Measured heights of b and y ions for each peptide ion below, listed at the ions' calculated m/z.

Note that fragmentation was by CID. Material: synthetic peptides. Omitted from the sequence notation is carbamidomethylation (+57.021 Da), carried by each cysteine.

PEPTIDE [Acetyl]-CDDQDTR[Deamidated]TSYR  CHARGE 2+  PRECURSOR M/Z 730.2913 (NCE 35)
mass=318.075, height=4 b_2
mass=338.182, height=24 y_2
mass=425.214, height=59 y_3
mass=433.102, height=5 b_3
mass=467.664, height=2 b_7++
mass=514.244, height=2 y_8++
mass=518.188, height=1 b_8++
mass=526.262, height=100 y_4
mass=561.161, height=13 b_4
mass=561.704, height=3 b_9++
mass=571.757, height=8 y_9++
mass=629.271, height=29 y_10++
mass=643.236, height=4 b_10++
mass=676.188, height=16 b_5
mass=683.347, height=35 y_5
mass=777.236, height=52 b_6
mass=784.395, height=18 y_6
mass=899.422, height=32 y_7
mass=934.321, height=17 b_7
mass=1027.480, height=5 y_8
mass=1035.368, height=40 b_8
mass=1122.400, height=3 b_9
mass=1142.507, height=9 y_9
mass=1257.534, height=16 y_10
mass=1285.464, height=3 b_10

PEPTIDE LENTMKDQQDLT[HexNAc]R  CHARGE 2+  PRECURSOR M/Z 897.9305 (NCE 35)
mass=458.225, height=18 b_4
mass=479.246, height=10 y_2
mass=482.241, height=1 y_6++
mass=544.756, height=4 b_9++
mass=589.265, height=20 b_5
mass=592.330, height=65 y_3
mass=602.269, height=3 b_10++
mass=603.802, height=5 y_8++
mass=658.811, height=2 b_11++
mass=669.322, height=5 y_9++
mass=707.357, height=21 y_4
mass=717.360, height=9 b_6
mass=719.846, height=4 y_10++
mass=776.867, height=35 y_11++
mass=810.875, height=11 b_12++
mass=832.387, height=69 b_7
mass=835.416, height=22 y_5
mass=841.388, height=2 y_12++
mass=960.445, height=21 b_8
mass=963.474, height=42 y_6
mass=1078.501, height=75 y_7
mass=1088.504, height=12 b_9
mass=1203.531, height=100 b_10
mass=1206.596, height=34 y_8
mass=1316.615, height=13 b_11
mass=1337.637, height=15 y_9
mass=1438.684, height=1 y_10
mass=1620.742, height=5 b_12

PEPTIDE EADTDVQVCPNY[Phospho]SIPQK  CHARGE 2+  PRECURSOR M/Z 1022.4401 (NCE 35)
mass=316.114, height=2 b_3
mass=372.224, height=30 y_3
mass=485.308, height=2 y_4
mass=513.736, height=9 y_8++
mass=532.189, height=2 b_5
mass=572.340, height=4 y_5
mass=631.257, height=12 b_6
mass=756.849, height=5 y_12++
mass=759.316, height=9 b_7
mass=814.363, height=4 y_13++
mass=815.370, height=6 y_6
mass=858.384, height=50 b_8
mass=864.887, height=5 y_14++
mass=922.400, height=5 y_15++
mass=929.413, height=18 y_7
mass=1186.496, height=100 y_9
mass=1285.565, height=22 y_10
mass=1413.623, height=11 y_11
mass=1472.540, height=6 b_12
mass=1512.692, height=7 y_12
mass=1559.572, height=1 b_13
mass=1627.719, height=1 y_13
mass=1672.656, height=38 b_14